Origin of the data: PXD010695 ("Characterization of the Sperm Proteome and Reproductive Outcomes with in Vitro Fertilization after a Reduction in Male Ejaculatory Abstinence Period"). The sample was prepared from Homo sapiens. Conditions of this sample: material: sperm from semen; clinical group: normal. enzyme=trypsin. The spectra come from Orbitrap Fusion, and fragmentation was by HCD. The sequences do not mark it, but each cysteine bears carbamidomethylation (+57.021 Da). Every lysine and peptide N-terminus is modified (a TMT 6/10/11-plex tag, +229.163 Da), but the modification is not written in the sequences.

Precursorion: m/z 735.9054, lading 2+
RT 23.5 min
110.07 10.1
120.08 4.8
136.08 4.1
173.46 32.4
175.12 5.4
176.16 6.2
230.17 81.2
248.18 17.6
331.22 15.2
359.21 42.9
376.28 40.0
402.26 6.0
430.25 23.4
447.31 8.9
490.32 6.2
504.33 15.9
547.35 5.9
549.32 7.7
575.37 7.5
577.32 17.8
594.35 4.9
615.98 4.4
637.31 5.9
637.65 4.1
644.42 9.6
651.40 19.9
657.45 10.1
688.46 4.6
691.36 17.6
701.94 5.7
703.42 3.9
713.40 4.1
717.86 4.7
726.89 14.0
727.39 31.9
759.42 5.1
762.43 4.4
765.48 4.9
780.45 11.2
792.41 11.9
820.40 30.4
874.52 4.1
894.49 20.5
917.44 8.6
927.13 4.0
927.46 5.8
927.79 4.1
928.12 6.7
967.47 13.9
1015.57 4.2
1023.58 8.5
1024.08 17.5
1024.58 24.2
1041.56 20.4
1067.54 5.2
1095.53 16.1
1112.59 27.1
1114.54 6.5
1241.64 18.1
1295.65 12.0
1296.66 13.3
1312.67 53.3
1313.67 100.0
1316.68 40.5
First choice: EAFNEFQK [99%]
Elemental formula: C62[13C]8H105N13[15N]2O19 | Share of listed intensity explained: 49% | Backbone bonds with an ion: 7 of 7 | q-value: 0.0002 | Neutral mass: 1469.796 Da
Marked peaks:
| m/z | ion |
|---|---|
| 376.28 | y1 +K |
| 504.33 | y2 +Q |
| 651.40 | y3 +F |
| 780.45 | y4 +E |
| 894.49 | y5 +N |
| 1041.56 | y6 +F |
| 1112.59 | y7 +A |
| 359.21 | b1 +E |
| 430.25 | b2 +A |
| 577.32 | b3 +F |
| 691.36 | b4 +N |
| 820.40 | b5 +E |
| 967.47 | b6 +F |
| 1095.53 | b7 +Q |
| 762.43 | y4-H2O |
| 331.22 | a1 |
| 402.26 | a2 |
| 549.32 | a3 |
| 792.41 | a5 |
| 726.89 | p-H2O 2+ |
| 727.39 | p-NH3 2+ |
| 120.08 | immonium F |
| 230.17 | whole tag |